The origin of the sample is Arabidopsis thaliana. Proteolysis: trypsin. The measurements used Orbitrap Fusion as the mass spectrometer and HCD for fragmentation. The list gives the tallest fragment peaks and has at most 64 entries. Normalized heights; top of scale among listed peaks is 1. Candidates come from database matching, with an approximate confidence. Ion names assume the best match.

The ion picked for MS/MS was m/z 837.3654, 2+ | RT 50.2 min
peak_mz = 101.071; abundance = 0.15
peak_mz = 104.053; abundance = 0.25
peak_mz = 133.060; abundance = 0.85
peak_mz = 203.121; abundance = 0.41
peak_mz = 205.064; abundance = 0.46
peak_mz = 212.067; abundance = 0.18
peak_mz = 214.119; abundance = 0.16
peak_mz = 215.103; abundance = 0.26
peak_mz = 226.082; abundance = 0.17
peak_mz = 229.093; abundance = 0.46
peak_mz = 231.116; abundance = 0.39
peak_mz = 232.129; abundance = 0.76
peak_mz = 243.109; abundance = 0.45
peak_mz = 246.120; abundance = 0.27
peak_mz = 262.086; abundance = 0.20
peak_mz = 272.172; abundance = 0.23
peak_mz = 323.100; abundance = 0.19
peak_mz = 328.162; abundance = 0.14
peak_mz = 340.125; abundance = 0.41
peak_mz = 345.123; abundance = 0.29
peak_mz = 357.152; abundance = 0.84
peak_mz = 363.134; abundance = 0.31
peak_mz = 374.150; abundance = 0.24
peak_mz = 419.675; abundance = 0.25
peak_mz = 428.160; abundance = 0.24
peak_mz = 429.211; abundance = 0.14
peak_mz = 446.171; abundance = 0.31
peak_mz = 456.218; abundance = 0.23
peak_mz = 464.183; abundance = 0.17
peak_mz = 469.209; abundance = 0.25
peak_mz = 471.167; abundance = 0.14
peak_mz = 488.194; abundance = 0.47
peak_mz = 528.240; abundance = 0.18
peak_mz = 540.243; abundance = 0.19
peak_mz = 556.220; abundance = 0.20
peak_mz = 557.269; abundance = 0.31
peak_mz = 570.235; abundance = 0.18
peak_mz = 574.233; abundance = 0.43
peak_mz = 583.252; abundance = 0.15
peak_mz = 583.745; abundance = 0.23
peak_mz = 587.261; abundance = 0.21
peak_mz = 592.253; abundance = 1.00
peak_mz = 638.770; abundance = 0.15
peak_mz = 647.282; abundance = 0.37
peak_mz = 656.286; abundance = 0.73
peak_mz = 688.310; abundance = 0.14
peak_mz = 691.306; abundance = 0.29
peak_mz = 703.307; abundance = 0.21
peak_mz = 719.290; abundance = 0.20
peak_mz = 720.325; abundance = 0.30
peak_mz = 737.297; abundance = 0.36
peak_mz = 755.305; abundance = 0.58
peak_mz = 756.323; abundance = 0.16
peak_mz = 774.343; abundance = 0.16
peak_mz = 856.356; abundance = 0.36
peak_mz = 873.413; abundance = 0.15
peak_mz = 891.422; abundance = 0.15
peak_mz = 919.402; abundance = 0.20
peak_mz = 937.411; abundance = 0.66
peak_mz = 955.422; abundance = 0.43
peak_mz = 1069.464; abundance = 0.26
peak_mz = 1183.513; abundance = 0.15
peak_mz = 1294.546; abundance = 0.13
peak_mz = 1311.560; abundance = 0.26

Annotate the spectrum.
101.07 [immonium Q] | 104.05 [immonium M] | 133.06 [y(1)] | 205.06 [b(2)] | 214.12 [y(2)-H2O] | 215.10 [y(2)-NH3] | 232.13 [y(2)] | 262.09 [b(3)] | 328.16 [internal-VNN] | 345.12 [b(4)-H2O] | 357.15 [internal-NNQ] | 363.13 [b(4)] | 374.15 [internal-NQM] | 429.21 [internal-TVNN] | 446.17 [b(5)-H2O] | 456.22 [internal-VNNQ] | 464.18 [b(5)] | 488.19 [internal-NNQM] | 528.24 [b(6)-CH4SO] | 574.23 [b(6)-H2O] | 691.31 [b(7)-CH4SO] | 737.30 [b(7)-H2O] | 755.31 [b(7)] | 856.36 [b(8)] | 891.42 [b(9)-CH4SO] | 937.41 [b(9)-H2O] | 955.42 [b(9)] | 1069.46 [b(10)] | 1183.51 [b(11)] | 1294.55 [b(12)-NH3] | 1311.56 [b(12)]

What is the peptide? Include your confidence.
M(ox)GGTTQYTVNNQMVN (prob. 0.99)

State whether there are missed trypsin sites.
No site was missed.

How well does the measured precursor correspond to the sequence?
Error -1.3 ppm vs. calculated m/z 837.3665.

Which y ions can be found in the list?
y1 and y2.

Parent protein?
Ribulose bisphosphate carboxylase/oxygenase activase, chloroplastic (RCA, P10896), residues 237 to 251 (not unique: other genes encoding it, 1).